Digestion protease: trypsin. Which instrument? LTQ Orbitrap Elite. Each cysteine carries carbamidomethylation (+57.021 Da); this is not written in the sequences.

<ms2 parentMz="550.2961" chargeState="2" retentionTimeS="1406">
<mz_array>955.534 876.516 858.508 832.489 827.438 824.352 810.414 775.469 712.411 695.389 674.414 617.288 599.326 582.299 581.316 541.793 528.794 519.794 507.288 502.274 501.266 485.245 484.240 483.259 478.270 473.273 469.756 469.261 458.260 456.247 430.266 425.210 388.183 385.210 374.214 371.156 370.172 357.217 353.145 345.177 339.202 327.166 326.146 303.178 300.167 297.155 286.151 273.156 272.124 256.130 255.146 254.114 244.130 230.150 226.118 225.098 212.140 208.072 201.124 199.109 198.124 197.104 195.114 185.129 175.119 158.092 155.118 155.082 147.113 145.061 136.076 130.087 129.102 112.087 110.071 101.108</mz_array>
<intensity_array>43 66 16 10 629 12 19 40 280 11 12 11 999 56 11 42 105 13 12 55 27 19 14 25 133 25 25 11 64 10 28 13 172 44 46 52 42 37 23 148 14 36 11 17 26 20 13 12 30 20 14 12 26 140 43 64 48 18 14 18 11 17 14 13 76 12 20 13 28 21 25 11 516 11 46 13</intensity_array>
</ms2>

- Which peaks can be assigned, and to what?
  175.119 -> y1 +R, 303.178 -> y2 +Q, 374.214 -> y3 +A, 502.274 -> y4 +Q, 599.326 -> y5 +P, 300.167 -> y5^2, 712.411 -> y6 +L, 827.438 -> y7 +D, 955.534 -> y8 +K, 478.270 -> y8^2, 145.061 -> b1 +[Carbamyl]-T, 273.156 -> b2 +K, 388.183 -> b3 +D, 501.266 -> b4 +L, 158.092 -> y1-NH3, 286.151 -> y2-NH3, 485.245 -> y4-NH3, 582.299 -> y5-NH3, 695.389 -> y6-NH3, 810.414 -> y7-NH3, 469.261 -> y8-H2O^2, 469.756 -> y8-NH3^2, 255.146 -> b2-H2O, 256.130 -> b2-NH3, 370.172 -> b3-H2O, 371.156 -> b3-NH3, 483.259 -> b4-H2O, 484.240 -> b4-NH3, 473.273 -> a4, 198.124 -> internal PQ-CO, 226.118 -> internal PQ, 244.130 -> internal KD, 297.155 -> internal PQA, 339.202 -> internal LPQ, 101.108 -> imm K, 112.087 -> imm R-NH3

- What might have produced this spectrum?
  [Carbamyl]-TKDLPQAQR
Chance of being right: 90%

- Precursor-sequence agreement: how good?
  Using the theoretical m/z of 550.2964, one obtains an error of -0.5 ppm.

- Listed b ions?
  b1, b2, b3 and b4.

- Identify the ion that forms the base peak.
  Peak m/z 599.326 -> y5: the last 5 residues (PQAQR), charge 1+.